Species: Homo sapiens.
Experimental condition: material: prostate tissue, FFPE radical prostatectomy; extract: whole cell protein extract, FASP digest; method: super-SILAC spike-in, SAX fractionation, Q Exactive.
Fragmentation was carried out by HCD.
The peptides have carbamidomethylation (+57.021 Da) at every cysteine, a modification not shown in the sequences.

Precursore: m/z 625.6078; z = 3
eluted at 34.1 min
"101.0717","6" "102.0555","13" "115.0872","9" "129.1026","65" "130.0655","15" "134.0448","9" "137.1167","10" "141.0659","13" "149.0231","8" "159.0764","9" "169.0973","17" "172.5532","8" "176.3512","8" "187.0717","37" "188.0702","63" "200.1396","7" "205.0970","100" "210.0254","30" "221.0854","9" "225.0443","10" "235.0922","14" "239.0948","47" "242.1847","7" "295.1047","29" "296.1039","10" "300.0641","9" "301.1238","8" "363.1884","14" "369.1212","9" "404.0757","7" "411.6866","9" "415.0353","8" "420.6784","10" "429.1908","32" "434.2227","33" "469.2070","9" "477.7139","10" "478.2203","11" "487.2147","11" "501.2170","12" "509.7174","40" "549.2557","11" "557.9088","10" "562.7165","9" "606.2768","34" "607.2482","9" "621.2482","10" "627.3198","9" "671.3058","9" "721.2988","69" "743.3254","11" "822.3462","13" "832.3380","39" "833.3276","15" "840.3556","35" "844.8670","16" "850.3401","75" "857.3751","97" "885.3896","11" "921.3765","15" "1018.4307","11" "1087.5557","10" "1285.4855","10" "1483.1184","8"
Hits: {"ADAGKEGNNPAEN(deam)GDAKTD": "almost certain"}
PTMs: deamidation on N13
Theoretical neutral mass: 1873.7926 Da
Precursor error: +4.8 ppm
Share of listed intensity explained: 52%
Backbone bonds with an ion: 12 of 18
Source protein: Non-histone chromosomal protein HMG-17 (HMGN2, P05204)
Stretches of unproven order: A1-D2, A3-N8
What each peak is: 857.38: b9+, 850.34: y8+, 721.30: y7+, 509.72: y10++, 832.34: y8-H2O+, 187.07: b2+, 840.36: b9-NH3+, 606.28: y6+, 434.22: y4+, 429.19: b9++, 169.10: int. PA, 844.87: y17++, 833.33: y8-NH3+, 921.38: y9+, 235.09: y2+, 363.19: y3+, 102.06: imm. E, 549.26: y5+, 478.22: b10++ isotope, 743.33: b8+, 1018.43: y10+, 420.68: b9-NH3++, 477.71: b10++, 134.04: y1+, 469.21: b10-NH3++, 159.08: a2+, 200.14: int. AK